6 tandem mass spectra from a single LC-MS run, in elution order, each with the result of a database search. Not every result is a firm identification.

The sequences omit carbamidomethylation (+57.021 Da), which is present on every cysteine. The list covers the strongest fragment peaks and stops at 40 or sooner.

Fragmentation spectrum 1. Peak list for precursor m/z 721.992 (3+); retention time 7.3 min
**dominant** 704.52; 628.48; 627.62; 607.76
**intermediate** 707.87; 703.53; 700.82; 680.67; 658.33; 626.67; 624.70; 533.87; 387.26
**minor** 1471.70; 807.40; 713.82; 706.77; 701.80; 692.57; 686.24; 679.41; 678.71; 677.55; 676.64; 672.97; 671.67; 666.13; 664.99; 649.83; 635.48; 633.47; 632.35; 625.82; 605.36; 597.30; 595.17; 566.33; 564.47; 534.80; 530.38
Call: no reliable match

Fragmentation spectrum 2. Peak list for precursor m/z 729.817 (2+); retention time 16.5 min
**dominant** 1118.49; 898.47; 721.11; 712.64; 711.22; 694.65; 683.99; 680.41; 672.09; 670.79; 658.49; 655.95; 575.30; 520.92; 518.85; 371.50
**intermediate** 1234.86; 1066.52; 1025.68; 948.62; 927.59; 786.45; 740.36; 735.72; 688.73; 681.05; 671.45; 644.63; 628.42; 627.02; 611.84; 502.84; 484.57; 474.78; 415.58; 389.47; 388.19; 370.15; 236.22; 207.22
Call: none found

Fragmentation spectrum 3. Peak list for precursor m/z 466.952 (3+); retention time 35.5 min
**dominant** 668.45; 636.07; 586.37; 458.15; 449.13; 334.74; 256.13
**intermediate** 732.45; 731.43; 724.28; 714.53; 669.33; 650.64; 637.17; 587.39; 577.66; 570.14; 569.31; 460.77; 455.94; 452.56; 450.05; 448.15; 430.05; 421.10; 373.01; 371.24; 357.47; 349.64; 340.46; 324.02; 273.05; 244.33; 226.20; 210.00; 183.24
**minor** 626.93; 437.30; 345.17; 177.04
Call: KVNFNKPLITPK
Match confidence: strong, 95%
Matched intensity: 46%
From protein: Protein Jade-1 (JADE1, Q6IE81)
Explained peaks: y2-H2O = 226.20; y2 = 244.33; y6^2 = 334.74; y3 = 345.17; y8^2 = 455.94; y4 = 458.15; y10^2 = 586.37; b11^2 or y11-H2O^2 = 626.93; y11^2 = 636.07; y6 = 668.45; y6+i = 669.33; b6 = 731.43; b6+i = 732.45

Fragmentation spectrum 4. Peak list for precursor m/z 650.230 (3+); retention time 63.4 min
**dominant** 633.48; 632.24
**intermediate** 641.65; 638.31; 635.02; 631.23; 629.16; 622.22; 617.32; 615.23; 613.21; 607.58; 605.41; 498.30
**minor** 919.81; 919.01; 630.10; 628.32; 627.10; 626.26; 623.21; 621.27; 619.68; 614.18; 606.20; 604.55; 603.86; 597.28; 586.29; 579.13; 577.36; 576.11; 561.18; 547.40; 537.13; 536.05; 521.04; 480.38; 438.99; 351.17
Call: [Acetyl]-MDCSNGCSAECTGEGGSK
Match confidence: weak, 60%
Explained peaks: y10^2 = 498.30; b4 = 536.05; y7-H2O = 617.32; y12^2 or a5 = 622.22; b5-H2O = 632.24

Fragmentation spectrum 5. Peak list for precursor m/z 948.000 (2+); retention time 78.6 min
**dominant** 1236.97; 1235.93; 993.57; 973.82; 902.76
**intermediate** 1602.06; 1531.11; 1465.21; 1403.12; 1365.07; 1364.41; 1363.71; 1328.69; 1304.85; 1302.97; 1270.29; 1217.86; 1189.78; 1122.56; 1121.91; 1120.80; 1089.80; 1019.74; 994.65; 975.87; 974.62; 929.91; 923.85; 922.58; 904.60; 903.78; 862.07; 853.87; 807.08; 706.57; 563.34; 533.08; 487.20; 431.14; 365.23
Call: GPEFTKDFAPVIVEAFK
Match confidence: very strong, 99%
Matched intensity: 65%
From protein: Regulation of nuclear pre-mRNA domain-containing protein 1A (RPRD1A, Q96P16)
Explained peaks: y3 = 365.23; b4 = 431.14; y6 = 706.57; y8 = 902.76; y8+i = 903.78; b8 = 922.58; y9 = 973.82; b9 = 993.57; b9+i = 994.65; y10 = 1120.80; y10+i = 1121.91; b11 = 1189.78; y11-H2O = 1217.86; y11 = 1235.93; y11+i = 1236.97; b12 = 1302.97; y12 = 1363.71; y13 = 1465.21; b14 = 1531.11; b15 = 1602.06

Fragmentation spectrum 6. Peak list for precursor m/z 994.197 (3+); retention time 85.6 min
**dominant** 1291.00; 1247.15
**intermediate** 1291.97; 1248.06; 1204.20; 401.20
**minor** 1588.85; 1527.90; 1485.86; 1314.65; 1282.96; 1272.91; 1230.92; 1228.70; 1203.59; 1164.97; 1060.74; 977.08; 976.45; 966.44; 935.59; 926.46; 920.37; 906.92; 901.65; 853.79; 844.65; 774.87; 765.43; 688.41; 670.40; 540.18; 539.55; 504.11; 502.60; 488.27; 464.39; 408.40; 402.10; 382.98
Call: HVYM[Oxidation]QQYLVNRIKELVVTFDAELR
Match confidence: moderate, 80%
Explained peaks: y4 = 488.27; b8^2 = 540.18; b7 = 966.44; b20^2 = 1247.15; y21^2 = 1291.00

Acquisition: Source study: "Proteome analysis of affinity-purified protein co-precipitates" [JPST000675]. The sample is from Homo sapiens. Sample conditions: strain: HEK293T; material: nucleosome/chromatin fraction; extract: affinity purification. The protease here was trypsin. Fragments were measured at unit resolution, so match them within 0.5 m/z.